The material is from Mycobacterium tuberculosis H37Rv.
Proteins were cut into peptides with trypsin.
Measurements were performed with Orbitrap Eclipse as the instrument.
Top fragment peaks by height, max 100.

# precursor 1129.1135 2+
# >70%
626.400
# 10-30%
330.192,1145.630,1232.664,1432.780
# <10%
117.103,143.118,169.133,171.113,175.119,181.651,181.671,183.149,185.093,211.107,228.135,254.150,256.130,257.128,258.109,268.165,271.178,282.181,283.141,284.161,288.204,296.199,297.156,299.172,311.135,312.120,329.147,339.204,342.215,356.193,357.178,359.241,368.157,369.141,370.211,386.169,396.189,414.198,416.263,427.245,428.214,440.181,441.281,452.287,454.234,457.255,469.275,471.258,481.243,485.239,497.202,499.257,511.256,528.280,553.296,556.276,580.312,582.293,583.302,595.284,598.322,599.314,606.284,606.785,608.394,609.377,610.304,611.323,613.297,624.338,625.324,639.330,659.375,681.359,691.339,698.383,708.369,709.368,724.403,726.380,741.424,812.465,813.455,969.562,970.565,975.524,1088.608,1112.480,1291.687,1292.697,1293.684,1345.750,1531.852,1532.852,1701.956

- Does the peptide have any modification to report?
  Modifications to report: none.

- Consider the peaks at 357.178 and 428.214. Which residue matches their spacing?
  Gap 71.036: alanine (A), residue mass 71.037.

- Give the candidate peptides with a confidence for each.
    VQEAGAGIVSLSGLYADPLGALR (confidence 99%)

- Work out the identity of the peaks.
  * 626.400 = y6
* 1232.664 = y12
* 1432.780 = y14
* 1145.630 = y11
* 1532.852 = y15 isotope
* 228.135 = b2
* 975.524 = y9
* 1531.852 = y15
* 357.178 = b3
* 613.297 = b7
* 1345.750 = y13
* 812.465 = y8
* 329.147 = int(QEA)
* 258.109 = int(QE)
* 175.119 = y1
* 726.380 = b8
* 211.107 = b2-NH3
* 741.424 = y7
* 609.377 = y6-NH3
* 416.263 = y4
* 342.215 = y3-NH3
* 311.135 = int(QEA-H2O)
* 1088.608 = y10
* 1701.956 = y17
* 708.369 = b8-H2O
* 386.169 = int(QEAG)
* 485.239 = b5
* 339.204 = int(PLGA)
* 698.383 = a8
* 428.214 = b4
* 556.276 = b6
* 288.204 = y2
* 271.178 = y2-NH3
* 528.280 = a6
* 299.172 = int(GAGI)
* 143.118 = int(GI-CO)
* 724.403 = y7-NH3
* 452.287 = int(PLGAL)
* 595.284 = b7-H2O
* 171.113 = int(GI)
* 268.165 = int(PLG)
* 359.241 = y3

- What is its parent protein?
  Transcriptional regulator Rv0485 (Rv0485, P9WKV1), residues 398 to 420.

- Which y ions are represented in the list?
  y1, y2, y3, y4, y6, y7, y8, y9, y10, y11, y12, y13, y14, y15 and y17.

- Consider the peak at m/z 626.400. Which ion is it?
  The signal at m/z 626.400 corresponds to y6, namely the last 6 residues (PLGALR), charge 1+.